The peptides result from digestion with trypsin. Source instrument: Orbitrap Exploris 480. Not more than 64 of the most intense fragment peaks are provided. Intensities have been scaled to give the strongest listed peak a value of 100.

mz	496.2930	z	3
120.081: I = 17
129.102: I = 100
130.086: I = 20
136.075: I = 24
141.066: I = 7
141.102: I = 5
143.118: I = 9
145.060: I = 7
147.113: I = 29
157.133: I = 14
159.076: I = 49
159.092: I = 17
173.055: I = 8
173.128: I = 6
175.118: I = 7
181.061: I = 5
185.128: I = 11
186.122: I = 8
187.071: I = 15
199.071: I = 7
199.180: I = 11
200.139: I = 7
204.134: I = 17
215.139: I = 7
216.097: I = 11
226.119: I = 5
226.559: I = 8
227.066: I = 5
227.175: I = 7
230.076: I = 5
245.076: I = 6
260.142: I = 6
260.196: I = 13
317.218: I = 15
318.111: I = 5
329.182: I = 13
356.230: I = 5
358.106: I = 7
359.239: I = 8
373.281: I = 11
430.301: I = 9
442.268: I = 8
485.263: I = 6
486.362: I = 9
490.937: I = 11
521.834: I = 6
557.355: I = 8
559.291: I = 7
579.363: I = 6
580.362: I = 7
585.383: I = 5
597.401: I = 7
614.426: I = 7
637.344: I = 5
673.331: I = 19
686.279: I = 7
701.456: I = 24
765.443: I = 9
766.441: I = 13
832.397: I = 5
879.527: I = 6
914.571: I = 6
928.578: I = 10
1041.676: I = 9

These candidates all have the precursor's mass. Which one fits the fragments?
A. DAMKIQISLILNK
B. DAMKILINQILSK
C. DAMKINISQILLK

Candidate C, DAMKINISQILLK. Looking at matched b and y ions, we get 7 for A, 7 for B and 13 for C.

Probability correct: 0.99
Fragment matches: 129.102 -> y1-H2O; 130.086 -> y1-NH3; 147.113 -> y1; 159.076 -> a2; 187.071 -> b2; 260.196 -> y2; 318.111 -> b3; 329.182 -> internal-ISQ; 356.230 -> internal-KIN; 373.281 -> y3; 442.268 -> internal-ISQI; 486.362 -> y4; 559.291 -> b5; 585.383 -> y10^2; 597.401 -> y5-NH3; 614.426 -> y5; 673.331 -> b6; 701.456 -> y6; 928.578 -> y8; 1041.676 -> y9